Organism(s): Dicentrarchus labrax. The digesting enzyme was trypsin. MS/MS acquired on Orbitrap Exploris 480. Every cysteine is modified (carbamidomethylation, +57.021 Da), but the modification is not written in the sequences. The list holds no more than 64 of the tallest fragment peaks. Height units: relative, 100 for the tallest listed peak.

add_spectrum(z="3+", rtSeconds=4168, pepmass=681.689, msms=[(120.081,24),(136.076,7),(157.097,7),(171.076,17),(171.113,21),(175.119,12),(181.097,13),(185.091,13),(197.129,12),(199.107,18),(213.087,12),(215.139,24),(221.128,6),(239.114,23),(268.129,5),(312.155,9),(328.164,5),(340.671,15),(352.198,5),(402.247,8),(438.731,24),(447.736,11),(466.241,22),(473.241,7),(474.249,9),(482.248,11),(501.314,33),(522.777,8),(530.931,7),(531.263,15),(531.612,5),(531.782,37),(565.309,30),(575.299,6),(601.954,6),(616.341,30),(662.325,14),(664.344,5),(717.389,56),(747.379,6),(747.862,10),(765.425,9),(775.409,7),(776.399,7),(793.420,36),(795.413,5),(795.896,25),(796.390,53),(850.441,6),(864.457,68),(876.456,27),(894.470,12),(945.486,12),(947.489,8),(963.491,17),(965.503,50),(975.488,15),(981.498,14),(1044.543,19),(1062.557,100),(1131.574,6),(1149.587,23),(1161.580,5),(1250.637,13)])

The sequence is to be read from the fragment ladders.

The precursor's neutral mass is 2042.045 Da, given m/z 681.689 and charge 3+.

y ladder (C-terminus first), start = water + proton (19.018):
y1 175.119: +156.101 = R
y3 402.247: +227.128 = maybe A + R, or L/I + N, or Q + V; order not shown
y4 501.314: +99.067 = V
y5 616.341: +115.027 = D
y6 717.389: +101.048 = T
y7 864.457: +147.068 = F
y8 965.503: +101.046 = T
y9 1062.557: +97.054 = P
y10 1149.587: +87.030 = S
y11 1250.637: +101.050 = T
Beyond the last y ion, up to the whole peptide (MH+): 792.42 = an open gap

The b ions, taken from the N-terminus, build up from a proton (1.007):
b2 239.114: +238.107 = maybe H + T; order not shown
b3 352.198: +113.084 = L/I
b4 466.241: +114.043 = N
b5 565.309: +99.068 = V
b7 793.420: +228.111 = maybe D + L/I, or E + V, or M + P; order not shown
b8 894.470: +101.050 = T
b9 981.498: +87.028 = S

Combined: <238.107>LNV<228.111>TSPTFTDV<227.128>R. These steps give only the mass of each gap. L = Leu or Ile.

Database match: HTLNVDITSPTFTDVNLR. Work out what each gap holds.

The gap of 238.107 is HT, calculated 238.107.
The gap of 228.111 is DI, calculated 228.111.
The gap of 227.128 is NL, calculated 227.127.
Total: 2042.043 Da calculated, 2042.045 Da from the precursor.

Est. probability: 99%
Peak labels: 175.119 y1+ +R; 402.247 y3+ +NL; 501.314 y4+ +V; 616.341 y5+ +D; 717.389 y6+ +T; 864.457 y7+ +F; 965.503 y8+ +T; 1062.557 y9+ +P; 531.782 y9++; 1149.587 y10+ +S; 575.299 y10++; 1250.637 y11+ +T; 239.114 b2+ +HT; 352.198 b3+ +L; 466.241 b4+ +N; 565.309 b5+ +V; 340.671 b6++ +D; 793.420 b7+ +I; 894.470 b8+ +T; 447.736 b8++; 981.498 b9+ +S; 947.489 y8-H2O+; 474.249 y8-H2O++; 1044.543 y9-H2O+; 522.777 y9-H2O++; 1131.574 y10-H2O+; 662.325 b6-H2O+; 775.409 b7-H2O+; 776.399 b7-NH3+; 876.456 b8-H2O+; 438.731 b8-H2O++; 963.491 b9-H2O+; 482.248 b9-H2O++; 531.263 b10-NH3++; 1161.580 b11-H2O+; 765.425 a7+; 157.097 internal SP-CO; 171.113 internal PT-CO; 181.097 internal PT-H2O; 185.091 internal SP; 197.129 internal TL-H2O; 199.107 internal PT; 215.139 internal TL; 120.081 immonium F